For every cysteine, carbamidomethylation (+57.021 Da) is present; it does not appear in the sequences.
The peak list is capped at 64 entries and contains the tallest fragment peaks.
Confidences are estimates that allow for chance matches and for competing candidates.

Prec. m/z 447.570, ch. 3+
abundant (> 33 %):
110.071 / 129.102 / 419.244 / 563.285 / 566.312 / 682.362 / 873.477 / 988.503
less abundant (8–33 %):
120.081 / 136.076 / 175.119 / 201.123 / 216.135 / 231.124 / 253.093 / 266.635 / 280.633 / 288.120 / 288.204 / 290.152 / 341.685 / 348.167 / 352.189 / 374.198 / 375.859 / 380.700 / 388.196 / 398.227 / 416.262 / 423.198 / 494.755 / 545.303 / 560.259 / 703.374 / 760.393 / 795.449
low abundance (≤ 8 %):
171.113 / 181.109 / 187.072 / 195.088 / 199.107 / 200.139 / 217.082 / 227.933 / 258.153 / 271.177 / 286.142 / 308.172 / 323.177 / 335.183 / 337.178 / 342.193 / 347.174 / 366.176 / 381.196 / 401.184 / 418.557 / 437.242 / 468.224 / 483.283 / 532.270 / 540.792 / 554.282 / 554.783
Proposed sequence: SKHDLGHFMLR
Probability: 99%
Modified residues: none
Cleavages seen: 10 of 10
Precursor neutral mass: 1339.688 Da
Cleavage: one end was not made by the enzyme
Matched peaks: imm H (110.071); imm F (120.081); int. LG (171.113); y(1) (175.119); int. GH (195.088); b(2)-NH3 (199.107); b(2) (216.135); int. HD (253.093); y(2)-NH3 (271.177); int. DLG (286.142); y(2) (288.204); int. LGH (308.172); b(3)-H2O (335.183); y(5)++ (352.189); int. HDL (366.176); y(9)+++ (375.859); y(6)++ (380.700); b(7)++ (388.196); y(10)+++ (418.557); y(3) (419.244); int. HDLG (423.198); y(7)++ (437.242); b(4) (468.224); y(8)++ (494.755); y(9)-H2O++ (554.282); y(9)-H2O++ iso1 (554.783); y(9)++ (563.285); y(4) (566.312); y(5) (703.374); y(6) (760.393); y(7) (873.477); y(8) (988.503)

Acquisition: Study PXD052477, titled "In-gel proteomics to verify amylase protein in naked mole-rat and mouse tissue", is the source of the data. Organisms in this study: Mus musculus and Heterocephalus glaber. Sample conditions: extract: in-gel tryptic digest. Proteolysis: trypsin. The spectra come from Orbitrap Exploris 480, and fragmentation was by HCD.